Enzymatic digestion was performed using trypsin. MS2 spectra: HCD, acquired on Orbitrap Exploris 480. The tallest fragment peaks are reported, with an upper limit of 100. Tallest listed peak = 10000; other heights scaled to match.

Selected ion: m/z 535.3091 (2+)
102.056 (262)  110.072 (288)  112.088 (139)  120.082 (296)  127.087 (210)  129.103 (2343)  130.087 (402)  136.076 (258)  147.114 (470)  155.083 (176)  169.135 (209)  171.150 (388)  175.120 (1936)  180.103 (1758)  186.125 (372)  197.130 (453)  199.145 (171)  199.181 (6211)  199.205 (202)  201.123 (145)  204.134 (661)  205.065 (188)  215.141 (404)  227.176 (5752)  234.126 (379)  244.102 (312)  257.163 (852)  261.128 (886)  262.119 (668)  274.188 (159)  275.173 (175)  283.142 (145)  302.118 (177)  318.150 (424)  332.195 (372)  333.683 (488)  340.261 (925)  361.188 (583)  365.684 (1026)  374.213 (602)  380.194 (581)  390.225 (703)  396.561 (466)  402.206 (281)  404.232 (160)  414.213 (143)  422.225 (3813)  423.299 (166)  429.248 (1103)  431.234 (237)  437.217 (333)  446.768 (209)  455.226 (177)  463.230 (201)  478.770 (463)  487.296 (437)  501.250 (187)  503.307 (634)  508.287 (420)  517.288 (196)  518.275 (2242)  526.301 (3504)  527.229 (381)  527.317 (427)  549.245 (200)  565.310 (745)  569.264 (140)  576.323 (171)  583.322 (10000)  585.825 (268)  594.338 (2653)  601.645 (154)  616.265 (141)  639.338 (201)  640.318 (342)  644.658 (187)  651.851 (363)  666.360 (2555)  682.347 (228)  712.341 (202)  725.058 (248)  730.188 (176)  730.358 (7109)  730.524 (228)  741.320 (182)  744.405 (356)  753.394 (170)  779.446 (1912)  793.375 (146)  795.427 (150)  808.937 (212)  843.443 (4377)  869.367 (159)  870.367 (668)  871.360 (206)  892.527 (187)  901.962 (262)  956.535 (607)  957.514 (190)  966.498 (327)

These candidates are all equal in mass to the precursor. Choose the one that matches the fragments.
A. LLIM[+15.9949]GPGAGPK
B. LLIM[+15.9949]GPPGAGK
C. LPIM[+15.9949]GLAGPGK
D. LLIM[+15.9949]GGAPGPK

B, namely LLIM[+15.9949]GPPGAGK. b and y ion matches: 13 for A, 16 for B, 5 for C and 12 for D.

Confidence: 99%
Explained peaks: 147.114 y1, 204.134 y2, 275.173 y3, 332.195 y4, 429.248 y5, 526.301 y6, 583.322 y7, 730.358 y8, 365.684 y8++, 843.443 y9, 422.225 y9++, 956.535 y10, 478.770 y10++, 227.176 b2, 340.261 b3, 487.296 b4, 129.103 y1-H2O, 130.087 y1-NH3, 186.125 y2-H2O, 257.163 y3-H2O, 666.360 y8-CH4SO, 333.683 y8-CH4SO++, 779.446 y9-CH4SO, 390.225 y9-CH4SO++, 892.527 y10-CH4SO, 446.768 y10-CH4SO++, 423.299 b4-CH4SO, 199.181 a2, 503.307 precursor-CH4SO++, 127.087 int. GP-CO, 155.083 int. GP, 205.065 int. M[+15.9949]G, 261.128 int. IM[+15.9949], 283.142 int. PGAG, 302.118 int. M[+15.9949]GP, 318.150 int. IM[+15.9949]G, 374.213 int. LIM[+15.9949], 380.194 int. PPGAG, 431.234 int. LIM[+15.9949]G